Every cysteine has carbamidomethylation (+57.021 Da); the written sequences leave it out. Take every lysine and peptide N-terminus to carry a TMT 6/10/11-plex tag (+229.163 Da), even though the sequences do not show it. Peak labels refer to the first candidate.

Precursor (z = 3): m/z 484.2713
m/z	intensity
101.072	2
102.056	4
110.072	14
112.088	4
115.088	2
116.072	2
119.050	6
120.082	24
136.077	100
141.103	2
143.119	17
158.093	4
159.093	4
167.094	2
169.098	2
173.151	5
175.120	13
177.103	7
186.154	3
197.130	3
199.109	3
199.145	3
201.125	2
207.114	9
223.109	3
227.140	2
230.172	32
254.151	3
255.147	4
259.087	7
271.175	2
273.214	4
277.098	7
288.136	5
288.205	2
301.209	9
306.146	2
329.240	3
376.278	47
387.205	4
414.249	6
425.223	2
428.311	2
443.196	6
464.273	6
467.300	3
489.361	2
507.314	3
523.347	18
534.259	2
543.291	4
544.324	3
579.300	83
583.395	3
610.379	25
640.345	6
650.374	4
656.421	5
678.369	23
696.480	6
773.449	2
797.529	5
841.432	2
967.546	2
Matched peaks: {"120.082": "F immonium", "136.077": "Y immonium", "230.172": "whole tag", "273.214": "a1", "301.209": "b1", "376.278": "y1", "464.273": "b2", "523.347": "y2", "579.300": "b3", "610.379": "y3", "650.374": "a4", "678.369": "b4", "773.449": "y4", "841.432": "b5"}
Peptide candidates:
- AYDVYSFK (99%)
Modified residues: only the fixed ones | Elemental formula: C64[13C]8H105N11[15N]2O18 | Theoretical neutral mass: 1449.7910 Da | Precursor mass error: +0.8 ppm | Explained intensity: 64% | Cleavages seen: 7 of 7 | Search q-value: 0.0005 | Source protein: Ubiquinone/menaquinone biosynthesis C-methyltransferase UbiE (ubiE, Q0KEH6) | Protein positions: 174-181 | Taxon: Cupriavidus necator | Observed mass: 1449.792 Da | Residues the ladder does not order: none

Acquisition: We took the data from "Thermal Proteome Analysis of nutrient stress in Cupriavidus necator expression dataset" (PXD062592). Source organism: Cupriavidus necator H16. Sample conditions: strain: H16; material: cells. Proteolysis: trypsin. Measurements were performed with Q Exactive as the instrument. Where isotope peaks gave a fragment's charge, it was converted to its singly charged m/z.